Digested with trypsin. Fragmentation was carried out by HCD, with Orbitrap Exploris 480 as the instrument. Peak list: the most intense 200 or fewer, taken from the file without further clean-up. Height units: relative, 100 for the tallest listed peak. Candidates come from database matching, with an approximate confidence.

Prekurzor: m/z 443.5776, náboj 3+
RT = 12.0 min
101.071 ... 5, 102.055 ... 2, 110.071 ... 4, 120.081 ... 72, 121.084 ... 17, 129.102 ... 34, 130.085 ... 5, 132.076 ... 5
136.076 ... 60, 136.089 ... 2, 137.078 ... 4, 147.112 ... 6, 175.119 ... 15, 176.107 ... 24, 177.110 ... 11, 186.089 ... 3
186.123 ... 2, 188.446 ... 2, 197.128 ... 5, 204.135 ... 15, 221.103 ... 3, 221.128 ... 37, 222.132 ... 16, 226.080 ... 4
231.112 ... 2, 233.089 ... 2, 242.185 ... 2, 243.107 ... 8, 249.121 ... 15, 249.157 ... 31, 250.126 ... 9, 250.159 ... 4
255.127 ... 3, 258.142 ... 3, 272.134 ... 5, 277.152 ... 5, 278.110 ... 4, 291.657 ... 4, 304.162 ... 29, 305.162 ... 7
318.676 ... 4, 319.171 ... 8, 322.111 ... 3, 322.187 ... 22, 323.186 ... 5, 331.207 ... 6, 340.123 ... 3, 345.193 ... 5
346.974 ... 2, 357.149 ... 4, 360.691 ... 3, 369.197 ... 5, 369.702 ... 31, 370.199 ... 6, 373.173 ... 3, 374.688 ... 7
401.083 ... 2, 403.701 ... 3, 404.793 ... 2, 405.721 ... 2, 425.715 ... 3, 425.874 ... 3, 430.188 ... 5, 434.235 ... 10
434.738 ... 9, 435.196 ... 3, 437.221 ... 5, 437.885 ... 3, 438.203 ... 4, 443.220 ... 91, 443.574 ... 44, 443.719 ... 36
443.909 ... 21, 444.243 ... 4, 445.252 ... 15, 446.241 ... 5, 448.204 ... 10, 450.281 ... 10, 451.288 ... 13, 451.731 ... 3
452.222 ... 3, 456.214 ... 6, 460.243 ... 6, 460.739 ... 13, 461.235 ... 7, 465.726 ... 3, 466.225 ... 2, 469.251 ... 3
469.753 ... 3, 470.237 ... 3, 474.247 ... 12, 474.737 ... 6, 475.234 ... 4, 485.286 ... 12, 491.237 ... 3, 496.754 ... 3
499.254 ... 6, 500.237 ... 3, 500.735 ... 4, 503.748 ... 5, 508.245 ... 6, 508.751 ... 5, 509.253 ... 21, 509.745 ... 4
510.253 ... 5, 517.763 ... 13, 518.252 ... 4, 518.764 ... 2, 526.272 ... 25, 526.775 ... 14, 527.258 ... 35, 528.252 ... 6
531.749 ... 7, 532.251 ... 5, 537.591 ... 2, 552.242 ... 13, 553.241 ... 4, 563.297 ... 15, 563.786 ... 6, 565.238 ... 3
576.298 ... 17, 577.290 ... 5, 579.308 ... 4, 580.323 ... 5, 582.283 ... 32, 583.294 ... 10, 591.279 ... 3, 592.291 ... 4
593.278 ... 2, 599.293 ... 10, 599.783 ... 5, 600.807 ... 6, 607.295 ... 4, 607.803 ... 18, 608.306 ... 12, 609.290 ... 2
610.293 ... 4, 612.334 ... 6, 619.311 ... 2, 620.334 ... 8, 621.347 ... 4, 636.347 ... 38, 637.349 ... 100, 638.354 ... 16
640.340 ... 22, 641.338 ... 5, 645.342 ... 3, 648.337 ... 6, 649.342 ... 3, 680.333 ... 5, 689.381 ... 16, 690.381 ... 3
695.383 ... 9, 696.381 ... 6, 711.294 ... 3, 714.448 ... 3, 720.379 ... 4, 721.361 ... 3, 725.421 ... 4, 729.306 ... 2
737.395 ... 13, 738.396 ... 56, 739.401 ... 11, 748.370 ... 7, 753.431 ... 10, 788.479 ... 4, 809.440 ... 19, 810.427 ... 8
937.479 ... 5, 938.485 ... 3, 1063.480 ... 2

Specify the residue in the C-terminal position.
Lysine, i.e. K.

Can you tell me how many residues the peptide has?
It contains 12 residues.

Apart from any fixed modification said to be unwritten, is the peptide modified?
None.

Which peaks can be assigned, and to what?
147.112 is y1 +K; 204.135 is y2 +G; 448.204 is y4 +ED; 576.298 is y5 +K; 689.381 is y6 +I; 345.193 is y6++; 272.134 is b2 +RD; 456.214 is b4 +PS; 527.258 is b5 +A; 640.340 is b6 +I; 753.431 is b7 +I; 563.297 is b10++ +KED; 129.102 is y1-H2O; 130.085 is y1-NH3; 186.123 is y2-H2O; 430.188 is y4-H2O; 438.203 is b4-H2O; 509.253 is b5-H2O; 255.127 is b5-H2O++; 583.294 is b11-NH3++; 443.574 is precursor+++; 102.055 is imm E; 443.909 is precursor+++ iso1; 444.243 is precursor+++ iso2; 510.253 is b5-H2O iso1; 641.338 is b6 iso1; 690.381 is y6 iso1

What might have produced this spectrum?
1. RDPSAIIKEDGK [0.99]

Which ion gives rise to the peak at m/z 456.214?
It is b4 at m/z 456.214: the first 4 residues (RDPS), charge 1+.

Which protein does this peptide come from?
Glycosyl hydrolase family 32 domain protein (Celly_0406, F0RIB5, Cellulophaga lytica), residues 96 to 107.

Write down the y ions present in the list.
y1, y2, y4, y5 and y6.